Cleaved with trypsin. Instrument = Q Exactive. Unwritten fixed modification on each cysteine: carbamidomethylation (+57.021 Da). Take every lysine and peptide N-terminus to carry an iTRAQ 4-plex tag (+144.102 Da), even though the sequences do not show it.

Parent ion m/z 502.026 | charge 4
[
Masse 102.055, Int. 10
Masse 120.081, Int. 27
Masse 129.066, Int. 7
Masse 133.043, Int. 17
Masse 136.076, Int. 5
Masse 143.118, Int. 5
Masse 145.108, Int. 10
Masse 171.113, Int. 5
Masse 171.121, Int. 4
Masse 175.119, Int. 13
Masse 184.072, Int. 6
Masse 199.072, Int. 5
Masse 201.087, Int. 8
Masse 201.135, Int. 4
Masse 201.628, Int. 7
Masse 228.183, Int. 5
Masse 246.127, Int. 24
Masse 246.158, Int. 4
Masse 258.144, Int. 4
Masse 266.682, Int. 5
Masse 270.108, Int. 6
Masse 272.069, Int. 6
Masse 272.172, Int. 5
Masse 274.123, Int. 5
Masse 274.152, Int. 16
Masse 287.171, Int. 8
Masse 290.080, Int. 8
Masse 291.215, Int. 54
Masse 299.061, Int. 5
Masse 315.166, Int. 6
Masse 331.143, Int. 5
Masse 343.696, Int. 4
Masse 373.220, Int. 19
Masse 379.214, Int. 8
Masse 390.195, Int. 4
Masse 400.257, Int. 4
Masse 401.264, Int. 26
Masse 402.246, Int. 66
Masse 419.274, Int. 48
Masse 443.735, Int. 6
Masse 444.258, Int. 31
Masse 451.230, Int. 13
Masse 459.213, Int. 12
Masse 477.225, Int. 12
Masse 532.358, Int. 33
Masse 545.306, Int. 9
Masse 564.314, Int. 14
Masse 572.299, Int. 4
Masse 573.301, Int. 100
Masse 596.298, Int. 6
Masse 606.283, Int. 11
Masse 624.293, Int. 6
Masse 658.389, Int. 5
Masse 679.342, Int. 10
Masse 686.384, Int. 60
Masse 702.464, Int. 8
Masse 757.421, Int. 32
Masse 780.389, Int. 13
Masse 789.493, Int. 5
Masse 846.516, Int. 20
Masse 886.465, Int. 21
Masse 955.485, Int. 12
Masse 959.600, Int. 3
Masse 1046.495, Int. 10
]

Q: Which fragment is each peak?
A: b4+ (573.301), y2-NH3+ (402.246), b5+ (686.384), y1+ (291.215), y2+ (419.274), y3+ (532.358), b6+ (757.421), b3+ (444.258), y2-H2O+ (401.264), internal-CI-CO (246.127), b7+ (886.465), y7+ (846.516), b2+ (373.220), imm C(cam) (133.043), b1+ (274.152), cleaved tag (145.108), imm E (102.055), b8+ (1046.495), a4+ (545.306), y5+ (702.464), internal-EC (290.080), internal-AE (201.087), y2-NH3++ (201.628), internal-IGSG (315.166), internal-EC-H2O (272.069), y3++ (266.682), y6+ (789.493), internal-VA-CO (143.118), internal-CIG (331.143), internal-VA (171.113), a5+ (658.389), internal-CI (274.123), a1+ (246.158), internal-IGS (258.144), y8+ (959.600)

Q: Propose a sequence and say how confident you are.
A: EVAELAECIGSGLIQK
How sure: 0.99
Runners-up: none